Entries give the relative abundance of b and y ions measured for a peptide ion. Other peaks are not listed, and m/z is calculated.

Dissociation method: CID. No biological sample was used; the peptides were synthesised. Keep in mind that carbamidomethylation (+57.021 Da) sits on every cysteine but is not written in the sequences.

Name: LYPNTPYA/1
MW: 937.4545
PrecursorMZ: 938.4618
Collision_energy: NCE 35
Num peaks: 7
350.171 9 y3
451.219 6 y4
565.262 2 y5
589.298 22 b5
662.314 100 y6
825.378 1 y7
849.414 13 b7

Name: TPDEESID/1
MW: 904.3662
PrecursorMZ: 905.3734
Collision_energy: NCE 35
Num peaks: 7
314.135 5 b3
443.177 21 b4
572.220 59 b5
592.246 3 y5
659.252 41 b6
772.336 100 b7
804.326 5 y7

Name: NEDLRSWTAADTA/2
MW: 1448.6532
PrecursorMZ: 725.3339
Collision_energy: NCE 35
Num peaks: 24
244.093 3 b2
306.130 4 y3
359.120 15 b3
377.167 2 y4
448.204 5 y5
472.204 2 b4
501.736 2 b8^2
537.254 4 b9^2
546.278 1 y10^2
549.251 9 y6
572.773 4 b10^2
628.305 8 b5
630.286 27 b11^2
668.312 3 y12^2
680.810 100 b12^2
822.363 4 y8
901.416 21 b7
978.464 4 y9
1002.464 19 b8
1073.501 23 b9
1091.548 3 y10
1144.538 25 b10
1206.575 4 y11
1259.565 10 b11

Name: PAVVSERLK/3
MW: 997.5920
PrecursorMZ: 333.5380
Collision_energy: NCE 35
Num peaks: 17
130.602 8 y2^2
147.113 14 y1
169.097 19 b2
208.653 7 y3^2
260.197 2 y2
268.166 7 b3
316.690 3 y5^2
366.224 23 y6^2
367.234 9 b4
370.208 19 b7^2
416.298 82 y3
426.751 12 b8^2
451.277 100 y8^2
454.266 2 b5
545.341 2 y4
632.373 19 y5
731.441 3 y6

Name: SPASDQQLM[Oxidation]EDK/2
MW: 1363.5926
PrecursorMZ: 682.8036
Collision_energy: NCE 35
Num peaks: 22
256.129 12 b3
262.140 8 y2
343.161 6 b4
391.182 10 y3
458.188 15 b5
511.727 2 y8^2
538.218 29 y4
555.243 3 y9^2
586.247 8 b6
590.761 13 y10^2
639.288 35 y11^2
651.302 100 y5
714.305 8 b7
779.360 18 y6
827.389 12 b8
907.419 23 y7
974.425 8 b9
1022.446 26 y8
1103.467 8 b10
1109.478 43 y9
1180.515 18 y10
1218.494 9 b11

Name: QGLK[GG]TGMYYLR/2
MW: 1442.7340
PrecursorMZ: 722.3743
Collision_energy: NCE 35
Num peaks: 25
288.203 18 y2
299.171 7 b3
350.193 1 b6^2
373.189 3 y5^2
401.699 2 y6^2
451.266 45 y3
452.223 12 y7^2
497.245 2 b8^2
541.309 5 b4
573.292 42 y8^2
614.330 50 y4
629.834 24 y9^2
635.318 3 b10^2
642.357 7 b5
658.345 20 y10^2
699.378 30 b6
745.370 18 y5
802.392 100 y6
830.419 6 b7
903.439 97 y7
993.482 4 b8
1145.577 9 y8
1156.546 3 b9
1258.661 3 y9
1269.630 6 b10

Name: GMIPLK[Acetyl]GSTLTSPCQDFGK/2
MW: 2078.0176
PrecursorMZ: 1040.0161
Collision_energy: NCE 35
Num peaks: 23
351.203 2 y3
466.230 2 y4
512.290 1 b5
682.396 6 b6
739.417 3 b7
784.375 3 y14^2
826.449 2 b8
840.917 1 y15^2
851.372 26 y7
889.443 100 y16^2
927.497 4 b9
938.404 17 y8
945.985 4 y17^2
966.963 4 b18^2
1141.629 6 b11
1152.535 6 y10
1228.661 7 b12
1253.583 4 y11
1340.615 4 y12
1397.637 15 y13
1567.742 2 y14
1728.829 1 b16
1777.879 3 y16

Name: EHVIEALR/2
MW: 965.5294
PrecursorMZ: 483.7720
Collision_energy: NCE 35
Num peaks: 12
175.119 8 y1
267.109 36 b2
288.203 6 y2
359.240 31 y3
366.177 47 b3
419.251 19 y7^2
488.283 26 y4
601.367 99 y5
608.304 6 b5
679.341 2 b6
700.435 100 y6
792.425 3 b7

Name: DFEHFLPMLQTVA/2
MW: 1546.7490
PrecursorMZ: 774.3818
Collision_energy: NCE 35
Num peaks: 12
418.230 2 y4
629.800 6 b10^2
676.273 6 b5
680.324 37 b11^2
716.868 6 y12^2
729.858 100 b12^2
759.407 29 y7
789.357 33 b6
1017.450 6 b8
1130.534 12 b9
1258.593 8 b10
1359.640 2 b11

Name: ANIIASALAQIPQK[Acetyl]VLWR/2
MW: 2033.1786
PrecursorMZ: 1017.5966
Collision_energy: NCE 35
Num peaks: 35
361.198 2 y2
474.282 11 y3
483.293 1 b5
573.351 5 y4
605.359 1 y9^2
640.877 2 y10^2
641.362 5 b7
732.938 2 y12^2
743.456 1 y5
754.446 10 b8
776.454 2 y13^2
780.959 2 b15^2
811.972 16 y14^2
825.483 12 b9
837.501 5 b16^2
868.515 12 y15^2
871.515 7 y6
925.057 9 y16^2
930.541 4 b17^2
953.541 40 b10
968.568 100 y7
982.078 3 y17^2
1066.625 62 b11
1081.652 30 y8
1163.678 3 b12
1209.710 23 y9
1280.747 14 y10
1393.831 9 y11
1461.842 6 b14
1464.869 3 y12
1551.901 4 y13
1560.911 5 b15
1622.938 2 y14
1673.995 5 b16
1860.074 5 b17